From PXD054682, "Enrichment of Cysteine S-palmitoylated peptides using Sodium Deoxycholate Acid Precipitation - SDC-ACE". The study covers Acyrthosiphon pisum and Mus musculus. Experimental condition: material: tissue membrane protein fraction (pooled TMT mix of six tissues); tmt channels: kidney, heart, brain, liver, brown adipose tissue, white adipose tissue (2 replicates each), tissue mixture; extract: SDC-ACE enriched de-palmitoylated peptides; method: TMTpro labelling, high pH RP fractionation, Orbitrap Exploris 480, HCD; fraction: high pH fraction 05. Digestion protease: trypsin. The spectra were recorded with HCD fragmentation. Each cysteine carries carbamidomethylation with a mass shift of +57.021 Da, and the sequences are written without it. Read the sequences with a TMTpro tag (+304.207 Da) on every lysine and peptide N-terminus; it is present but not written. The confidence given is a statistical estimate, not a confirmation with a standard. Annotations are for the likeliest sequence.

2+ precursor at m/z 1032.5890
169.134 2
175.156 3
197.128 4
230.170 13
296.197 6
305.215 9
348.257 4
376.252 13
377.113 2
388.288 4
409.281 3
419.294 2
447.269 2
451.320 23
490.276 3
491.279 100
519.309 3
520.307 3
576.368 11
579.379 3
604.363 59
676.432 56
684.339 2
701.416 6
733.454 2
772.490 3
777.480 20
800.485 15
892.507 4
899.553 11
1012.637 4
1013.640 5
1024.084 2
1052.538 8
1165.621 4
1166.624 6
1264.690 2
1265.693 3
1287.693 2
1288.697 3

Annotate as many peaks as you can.
- 451.32: y1
- 579.38: y2
- 676.43: y3
- 777.48: y4
- 892.51: y5
- 1052.54: y6
- 1165.62: y7
- 1264.69: y8
- 376.25: b1
- 491.28: b2
- 604.36: b3
- 701.42: b4
- 800.49: b5
- 899.55: b6
- 1012.64: b7
- 1287.69: b9
- 348.26: a1
- 576.37: a3
- 772.49: a5
- 169.13: int(PV-CO)
- 197.13: int(PV)
- 296.20: int(PVV)
- 377.11: int(CDT)
- 409.28: int(IPVV)
- 684.34: int(PVVICD)
- 305.22: whole tag
- 1013.64: b7 M+1
- 1166.62: y7 M+1
- 1265.69: y8 M+1

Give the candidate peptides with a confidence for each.
ADIPVVICDTPQK - confident, 99%